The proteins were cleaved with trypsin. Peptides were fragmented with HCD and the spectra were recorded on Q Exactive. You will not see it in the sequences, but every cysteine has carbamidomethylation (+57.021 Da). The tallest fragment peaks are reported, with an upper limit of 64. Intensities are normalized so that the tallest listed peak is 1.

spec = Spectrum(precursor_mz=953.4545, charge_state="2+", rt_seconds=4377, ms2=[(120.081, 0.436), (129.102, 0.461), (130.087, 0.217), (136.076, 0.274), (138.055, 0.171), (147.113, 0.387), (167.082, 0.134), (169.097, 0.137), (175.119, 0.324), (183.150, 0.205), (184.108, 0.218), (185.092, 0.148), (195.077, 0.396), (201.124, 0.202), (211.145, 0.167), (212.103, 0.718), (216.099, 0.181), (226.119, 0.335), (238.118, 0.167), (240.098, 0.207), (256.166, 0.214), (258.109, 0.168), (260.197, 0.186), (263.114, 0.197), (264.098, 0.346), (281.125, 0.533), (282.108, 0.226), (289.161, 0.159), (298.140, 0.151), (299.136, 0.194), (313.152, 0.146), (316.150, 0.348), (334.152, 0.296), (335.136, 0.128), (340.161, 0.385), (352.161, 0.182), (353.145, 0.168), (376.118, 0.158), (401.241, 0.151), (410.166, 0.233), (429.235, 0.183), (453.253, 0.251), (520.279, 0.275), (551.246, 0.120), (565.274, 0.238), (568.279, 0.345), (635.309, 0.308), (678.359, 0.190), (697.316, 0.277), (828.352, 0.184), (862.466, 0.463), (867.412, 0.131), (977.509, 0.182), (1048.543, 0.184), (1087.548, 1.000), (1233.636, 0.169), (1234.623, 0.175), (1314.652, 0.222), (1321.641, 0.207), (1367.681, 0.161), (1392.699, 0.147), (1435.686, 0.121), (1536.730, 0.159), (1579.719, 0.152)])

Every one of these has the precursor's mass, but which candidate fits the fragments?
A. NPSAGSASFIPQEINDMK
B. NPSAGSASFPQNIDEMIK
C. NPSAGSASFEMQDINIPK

B fits best.

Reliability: 99%
Ions assigned: 147.113 (y1) | 260.197 (y2) | 520.279 (y4) | 635.309 (y5) | 1087.548 (y9) | 1234.623 (y10) | 1321.641 (y11) | 1392.699 (y12) | 1536.730 (y14) | 212.103 (b2) | 299.136 (b3) | 129.102 (y1-H2O) | 130.087 (y1-NH3) | 195.077 (b2-NH3) | 281.125 (b3-H2O) | 282.108 (b3-NH3) | 352.161 (b4-H2O) | 353.145 (b4-NH3) | 410.166 (b5-NH3) | 184.108 (a2) | 167.082 (internal-PS-H2O) | 185.092 (internal-PS) | 216.099 (internal-SAG) | 226.119 (internal-PQ) | 313.152 (internal-PSAG) | 340.161 (internal-PQN) | 376.118 (internal-DEM) | 697.316 (internal-PQNIDE) | 120.081 (immonium F)